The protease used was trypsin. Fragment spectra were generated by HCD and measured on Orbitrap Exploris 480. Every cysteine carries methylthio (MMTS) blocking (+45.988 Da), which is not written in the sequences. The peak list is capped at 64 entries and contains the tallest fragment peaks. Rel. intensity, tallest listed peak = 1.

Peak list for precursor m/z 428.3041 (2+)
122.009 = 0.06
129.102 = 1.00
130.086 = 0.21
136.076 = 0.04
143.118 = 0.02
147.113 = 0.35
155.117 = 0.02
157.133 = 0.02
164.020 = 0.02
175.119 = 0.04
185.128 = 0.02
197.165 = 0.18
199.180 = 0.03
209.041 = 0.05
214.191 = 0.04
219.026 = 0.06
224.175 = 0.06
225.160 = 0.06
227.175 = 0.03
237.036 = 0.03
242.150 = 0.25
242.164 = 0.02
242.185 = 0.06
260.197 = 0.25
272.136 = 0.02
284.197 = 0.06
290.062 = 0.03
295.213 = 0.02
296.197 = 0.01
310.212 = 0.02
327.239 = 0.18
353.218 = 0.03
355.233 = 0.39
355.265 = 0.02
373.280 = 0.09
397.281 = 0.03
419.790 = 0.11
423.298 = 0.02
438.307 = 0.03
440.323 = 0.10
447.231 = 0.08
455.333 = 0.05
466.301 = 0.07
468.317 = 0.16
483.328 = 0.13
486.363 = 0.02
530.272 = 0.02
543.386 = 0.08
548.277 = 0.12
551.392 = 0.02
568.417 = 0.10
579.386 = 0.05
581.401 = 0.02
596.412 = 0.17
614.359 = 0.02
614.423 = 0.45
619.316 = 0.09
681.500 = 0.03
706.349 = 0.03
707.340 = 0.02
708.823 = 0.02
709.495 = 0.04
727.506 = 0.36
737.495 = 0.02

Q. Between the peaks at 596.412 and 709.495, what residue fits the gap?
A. The distance between the peaks is 113.083, which fits the residue mass of leucine or isoleucine (L/I), 113.084.

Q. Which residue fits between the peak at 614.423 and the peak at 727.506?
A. It works out to 113.083, which fits leucine or isoleucine (L/I) (residue mass 113.084).

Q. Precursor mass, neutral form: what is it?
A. From (m/z − 1.00728) × 2 we get 854.594 Da.

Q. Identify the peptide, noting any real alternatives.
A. KLAGLILK, probability 0.99

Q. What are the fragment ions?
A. y1 at 147.113; y2 at 260.197; y3 at 373.280; y4 at 486.363; y5 at 543.386; y6 at 614.423; y7 at 727.506; b2 at 242.185; b5 at 483.328; b6 at 596.412; b7 at 709.495; y1-H2O at 129.102; y1-NH3 at 130.086; b2-H2O at 224.175; b2-NH3 at 225.160; b3-H2O at 295.213; b3-NH3 at 296.197; b4-NH3 at 353.218; b5-NH3 at 466.301; b6-NH3 at 579.386; a2 at 214.191; a5 at 455.333; a6 at 568.417; a7 at 681.500; p-NH3++ at 419.790; LA-CO internal at 157.133; LA internal at 185.128; LI-CO internal at 199.180; LI internal at 227.175; LAG internal at 242.150; GLI internal at 284.197; LAGL internal at 355.233; GLIL internal at 397.281

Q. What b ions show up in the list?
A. b2, b5, b6 and b7.

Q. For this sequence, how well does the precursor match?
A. The m/z should be 428.3049 in theory, so the error is -2.0 ppm.